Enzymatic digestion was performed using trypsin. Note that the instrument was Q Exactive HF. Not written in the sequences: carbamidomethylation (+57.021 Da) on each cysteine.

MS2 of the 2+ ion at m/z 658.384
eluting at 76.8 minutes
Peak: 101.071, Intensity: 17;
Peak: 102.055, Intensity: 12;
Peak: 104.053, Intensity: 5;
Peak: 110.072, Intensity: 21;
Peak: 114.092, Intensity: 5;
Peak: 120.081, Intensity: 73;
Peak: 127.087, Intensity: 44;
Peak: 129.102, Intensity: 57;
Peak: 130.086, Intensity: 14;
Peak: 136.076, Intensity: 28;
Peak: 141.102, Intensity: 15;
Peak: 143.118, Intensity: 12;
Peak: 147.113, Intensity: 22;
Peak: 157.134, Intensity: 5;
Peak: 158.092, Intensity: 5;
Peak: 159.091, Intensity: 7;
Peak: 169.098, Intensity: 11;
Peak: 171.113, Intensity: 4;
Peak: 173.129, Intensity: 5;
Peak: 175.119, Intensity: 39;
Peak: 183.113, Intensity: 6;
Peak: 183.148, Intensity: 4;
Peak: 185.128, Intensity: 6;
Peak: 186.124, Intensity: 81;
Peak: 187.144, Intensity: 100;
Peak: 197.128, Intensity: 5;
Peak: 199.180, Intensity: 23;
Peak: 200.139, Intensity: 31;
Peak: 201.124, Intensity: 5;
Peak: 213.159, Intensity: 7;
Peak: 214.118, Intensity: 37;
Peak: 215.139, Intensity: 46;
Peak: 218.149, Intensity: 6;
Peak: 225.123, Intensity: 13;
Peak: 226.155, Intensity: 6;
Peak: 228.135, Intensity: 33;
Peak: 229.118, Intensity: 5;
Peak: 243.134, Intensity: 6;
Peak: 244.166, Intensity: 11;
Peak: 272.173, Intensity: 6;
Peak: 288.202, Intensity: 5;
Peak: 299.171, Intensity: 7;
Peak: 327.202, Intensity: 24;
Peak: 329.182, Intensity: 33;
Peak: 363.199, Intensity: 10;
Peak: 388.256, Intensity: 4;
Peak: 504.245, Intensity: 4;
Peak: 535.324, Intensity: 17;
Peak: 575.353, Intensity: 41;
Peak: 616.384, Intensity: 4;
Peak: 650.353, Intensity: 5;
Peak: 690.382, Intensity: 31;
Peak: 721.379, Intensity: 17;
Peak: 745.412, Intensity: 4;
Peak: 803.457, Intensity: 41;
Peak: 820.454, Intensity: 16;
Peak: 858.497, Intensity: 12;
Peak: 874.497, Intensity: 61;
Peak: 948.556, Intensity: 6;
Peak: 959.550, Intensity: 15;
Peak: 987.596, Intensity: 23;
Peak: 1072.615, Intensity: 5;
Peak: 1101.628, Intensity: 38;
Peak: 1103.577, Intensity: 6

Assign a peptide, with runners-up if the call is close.
TLNLALDLVTSR
Confidence: secure

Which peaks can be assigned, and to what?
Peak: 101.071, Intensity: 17 [?];
Peak: 102.055, Intensity: 12 [?];
Peak: 104.053, Intensity: 5 [?];
Peak: 110.072, Intensity: 21 [?];
Peak: 114.092, Intensity: 5 [?];
Peak: 120.081, Intensity: 73 [?];
Peak: 127.087, Intensity: 44 [?];
Peak: 129.102, Intensity: 57 [?];
Peak: 130.086, Intensity: 14 [?];
Peak: 136.076, Intensity: 28 [?];
Peak: 141.102, Intensity: 15 [?];
Peak: 143.118, Intensity: 12 [?];
Peak: 147.113, Intensity: 22 [?];
Peak: 157.134, Intensity: 5 [?];
Peak: 158.092, Intensity: 5 [y1-NH3];
Peak: 159.091, Intensity: 7 [?];
Peak: 169.098, Intensity: 11 [?];
Peak: 171.113, Intensity: 4 [?];
Peak: 173.129, Intensity: 5 [?];
Peak: 175.119, Intensity: 39 [y1];
Peak: 183.113, Intensity: 6 [?];
Peak: 183.148, Intensity: 4 [?];
Peak: 185.128, Intensity: 6 [?];
Peak: 186.124, Intensity: 81 [?];
Peak: 187.144, Intensity: 100 [a2];
Peak: 197.128, Intensity: 5 [b2-H2O];
Peak: 199.180, Intensity: 23 [?];
Peak: 200.139, Intensity: 31 [?];
Peak: 201.124, Intensity: 5 [?];
Peak: 213.159, Intensity: 7 [?];
Peak: 214.118, Intensity: 37 [?];
Peak: 215.139, Intensity: 46 [b2];
Peak: 218.149, Intensity: 6 [?];
Peak: 225.123, Intensity: 13 [?];
Peak: 226.155, Intensity: 6 [?];
Peak: 228.135, Intensity: 33 [?];
Peak: 229.118, Intensity: 5 [?];
Peak: 243.134, Intensity: 6 [?];
Peak: 244.166, Intensity: 11 [?];
Peak: 272.173, Intensity: 6 [?];
Peak: 288.202, Intensity: 5 [?];
Peak: 299.171, Intensity: 7 [internal NLA];
Peak: 327.202, Intensity: 24 [?];
Peak: 329.182, Intensity: 33 [b3];
Peak: 363.199, Intensity: 10 [y3];
Peak: 388.256, Intensity: 4 [?];
Peak: 504.245, Intensity: 4 [?];
Peak: 535.324, Intensity: 17 [?];
Peak: 575.353, Intensity: 41 [y5];
Peak: 616.384, Intensity: 4 [?];
Peak: 650.353, Intensity: 5 [?];
Peak: 690.382, Intensity: 31 [y6];
Peak: 721.379, Intensity: 17 [?];
Peak: 745.412, Intensity: 4 [?];
Peak: 803.457, Intensity: 41 [y7];
Peak: 820.454, Intensity: 16 [?];
Peak: 858.497, Intensity: 12 [?];
Peak: 874.497, Intensity: 61 [y8];
Peak: 948.556, Intensity: 6 [?];
Peak: 959.550, Intensity: 15 [?];
Peak: 987.596, Intensity: 23 [?];
Peak: 1072.615, Intensity: 5 [?];
Peak: 1101.628, Intensity: 38 [y10];
Peak: 1103.577, Intensity: 6 [?]